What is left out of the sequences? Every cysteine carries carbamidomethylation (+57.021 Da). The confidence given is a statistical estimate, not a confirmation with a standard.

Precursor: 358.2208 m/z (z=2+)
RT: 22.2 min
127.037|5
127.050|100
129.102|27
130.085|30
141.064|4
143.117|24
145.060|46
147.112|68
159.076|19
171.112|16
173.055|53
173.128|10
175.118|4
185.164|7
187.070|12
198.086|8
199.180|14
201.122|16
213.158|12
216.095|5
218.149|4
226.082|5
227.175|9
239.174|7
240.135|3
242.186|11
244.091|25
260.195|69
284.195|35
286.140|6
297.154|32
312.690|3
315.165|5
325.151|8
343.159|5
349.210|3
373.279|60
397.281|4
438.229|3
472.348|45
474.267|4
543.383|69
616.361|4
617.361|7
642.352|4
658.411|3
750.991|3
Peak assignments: y1+ +K (147.112), y2+ +L (260.195), y3+ +I (373.279), y4+ +V (472.348), y5+ +A (543.383), y6+ +D (658.411), b2+ +GD (173.055), b3+ +A (244.091), b4+ +V (343.159), y1-H2O+ (129.102), y1-NH3+ (130.085), y2-H2O+ (242.186), b3-H2O+ (226.082), b4-H2O+ (325.151), b5-H2O+ (438.229), a2+ (145.060), a3+ (216.095), a4+ (315.165), precursor-H2O++ (349.210), int AV-CO (143.117), int DA-CO (159.076), int AV (171.112), int VI-CO (185.164), int DA (187.070), int IL-CO (199.180), int VI (213.158), int IL (227.175), int AVI (284.195), int DAV (286.140), int AVIL (397.281)
Top hit: GDAVILK - 0.99
PTMs: none; Formula: C32H58N8O10; Calculated monoisotopic mass: 714.4276 Da; Share of listed intensity explained: 76%; Bonds covered: 6 of 6; Organism: Caenorhabditis elegans; Measured neutral mass: 714.427 Da

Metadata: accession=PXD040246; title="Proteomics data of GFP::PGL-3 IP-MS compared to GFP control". The sample was sourced from Caenorhabditis elegans. The proteins were cleaved with trypsin. Fragmentation: HCD; instrument: Orbitrap Exploris 480.